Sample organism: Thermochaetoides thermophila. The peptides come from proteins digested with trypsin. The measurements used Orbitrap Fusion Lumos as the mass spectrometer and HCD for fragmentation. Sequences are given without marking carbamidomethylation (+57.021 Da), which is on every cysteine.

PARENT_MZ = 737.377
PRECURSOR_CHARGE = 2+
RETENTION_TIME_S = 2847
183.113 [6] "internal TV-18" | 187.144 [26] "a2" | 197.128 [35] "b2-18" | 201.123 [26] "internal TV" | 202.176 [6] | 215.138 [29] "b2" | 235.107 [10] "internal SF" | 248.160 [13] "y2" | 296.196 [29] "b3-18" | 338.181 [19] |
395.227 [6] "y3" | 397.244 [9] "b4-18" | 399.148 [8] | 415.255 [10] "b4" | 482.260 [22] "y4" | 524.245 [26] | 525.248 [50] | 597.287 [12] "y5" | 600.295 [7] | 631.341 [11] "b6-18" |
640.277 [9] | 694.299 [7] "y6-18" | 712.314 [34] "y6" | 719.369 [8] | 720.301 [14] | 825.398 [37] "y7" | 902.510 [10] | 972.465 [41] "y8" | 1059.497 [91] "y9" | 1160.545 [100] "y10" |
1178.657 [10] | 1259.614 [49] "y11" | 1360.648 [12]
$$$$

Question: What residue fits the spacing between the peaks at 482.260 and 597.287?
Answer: Difference 115.027, in line with aspartate (D) (residue mass 115.027).

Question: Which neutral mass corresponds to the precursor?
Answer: Multiplying (m/z − 1.00728) by 2 gives a neutral mass of 1472.739 Da.

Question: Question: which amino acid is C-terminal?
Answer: K, lysine.

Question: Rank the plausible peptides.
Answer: LTVTSFLDDSFTK
Chance of being right: 99%

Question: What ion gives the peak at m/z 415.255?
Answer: At m/z 415.255 the ion is b4, which denotes the first 4 residues (LTVT), charge 1+.